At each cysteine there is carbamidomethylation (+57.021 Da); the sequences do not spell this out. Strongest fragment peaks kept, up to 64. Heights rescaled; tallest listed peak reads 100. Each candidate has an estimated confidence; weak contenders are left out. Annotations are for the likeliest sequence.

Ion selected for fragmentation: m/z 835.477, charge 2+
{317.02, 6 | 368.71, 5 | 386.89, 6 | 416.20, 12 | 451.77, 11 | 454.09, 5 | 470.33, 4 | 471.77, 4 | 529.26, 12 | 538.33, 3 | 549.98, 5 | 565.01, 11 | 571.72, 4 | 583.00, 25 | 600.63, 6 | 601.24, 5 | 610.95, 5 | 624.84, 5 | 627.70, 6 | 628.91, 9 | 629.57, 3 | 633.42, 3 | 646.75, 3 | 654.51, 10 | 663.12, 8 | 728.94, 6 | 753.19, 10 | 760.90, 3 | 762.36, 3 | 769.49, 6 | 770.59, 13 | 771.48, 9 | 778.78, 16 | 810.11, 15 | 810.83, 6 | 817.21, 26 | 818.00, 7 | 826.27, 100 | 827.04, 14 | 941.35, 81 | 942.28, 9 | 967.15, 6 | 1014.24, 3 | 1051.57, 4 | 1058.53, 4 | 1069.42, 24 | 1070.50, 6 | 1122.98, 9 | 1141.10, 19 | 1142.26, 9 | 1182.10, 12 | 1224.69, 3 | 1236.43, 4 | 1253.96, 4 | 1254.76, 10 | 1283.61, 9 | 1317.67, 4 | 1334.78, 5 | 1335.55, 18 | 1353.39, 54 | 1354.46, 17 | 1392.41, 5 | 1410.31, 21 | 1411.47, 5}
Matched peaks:
317.02  y3
386.89  b4
416.20  y4
529.26  y5
583.00  b6-H2O
601.24  b6
941.35  y9
942.28  y9 13C
1051.57  y10-H2O
1069.42  y10
1070.50  y10 13C
1236.43  b12-H2O
1283.61  y12
1335.55  b13-H2O
1353.39  b13
1354.46  b13 13C
1392.41  b14-H2O
Possible sequences:
- EGAETLKPSLDLVGKI | almost certain, 99%
Chemical formula: C74H128N18O25
Share of listed intensity explained: 39%
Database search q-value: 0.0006
From protein: Alkyl hydroperoxide reductase C (C8U37_1081, A0A2T5IKS8)
Taxon: Trichococcus patagoniensis
Stretches of unproven order: E1-E4, T5-L6, P8-D11, G14-I16

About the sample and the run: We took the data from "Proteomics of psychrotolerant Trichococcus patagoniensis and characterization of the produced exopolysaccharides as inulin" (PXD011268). The sample analysed here came from Trichococcus patagoniensis. Sample details: strain: DSM 18806T; material: cells; treatment: growth at 0 °C; extract: French press lysate, in-gel tryptic digest; fraction: gel slice d. Proteolytic enzyme: trypsin. How were the spectra acquired? On LTQ Orbitrap, using CID. Expect fragment mass errors of up to 0.5 m/z.